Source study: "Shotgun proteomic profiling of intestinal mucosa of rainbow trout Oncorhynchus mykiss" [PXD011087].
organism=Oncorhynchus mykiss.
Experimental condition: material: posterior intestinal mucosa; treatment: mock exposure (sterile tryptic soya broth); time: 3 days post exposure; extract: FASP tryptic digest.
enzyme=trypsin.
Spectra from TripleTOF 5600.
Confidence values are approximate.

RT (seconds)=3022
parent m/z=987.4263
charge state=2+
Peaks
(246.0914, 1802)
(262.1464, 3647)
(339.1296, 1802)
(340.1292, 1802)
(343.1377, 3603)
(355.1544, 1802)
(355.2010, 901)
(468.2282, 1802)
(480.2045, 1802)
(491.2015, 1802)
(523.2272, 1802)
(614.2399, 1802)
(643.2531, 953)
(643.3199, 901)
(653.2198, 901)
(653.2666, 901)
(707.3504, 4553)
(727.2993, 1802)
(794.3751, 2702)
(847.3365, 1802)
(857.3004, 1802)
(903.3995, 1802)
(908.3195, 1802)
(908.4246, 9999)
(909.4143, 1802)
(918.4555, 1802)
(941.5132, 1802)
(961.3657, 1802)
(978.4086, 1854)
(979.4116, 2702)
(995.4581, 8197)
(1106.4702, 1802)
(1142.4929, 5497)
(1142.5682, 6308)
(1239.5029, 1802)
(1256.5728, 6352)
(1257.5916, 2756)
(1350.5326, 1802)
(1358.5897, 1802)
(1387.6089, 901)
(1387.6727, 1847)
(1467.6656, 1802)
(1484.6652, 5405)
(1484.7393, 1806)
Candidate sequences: {"SSSGGGGPMNFSGGSNIMSSR": 0.90}
Molecular formula: C77H124N26O31S2 | Error: +0.7 ppm | Matched intensity: 40% | Bond coverage: 8 of 20 | Protein: IF rod domain-containing protein (LOC118936557, A0A8C7NWY9) | Protein positions: 8-28 | Taxon: Oncorhynchus mykiss | Measured neutral mass: 1972.838 Da | Residues the ladder does not order: S1-G7, N10-F11, N16-S19, S20-R21
Peak labels:
246.09	internal MN
262.15	y2
707.35	y6
794.38	y7
908.42	y9
978.41	p-18^2
995.46	y10
1256.57	y12
1387.61	y13
1484.67	y14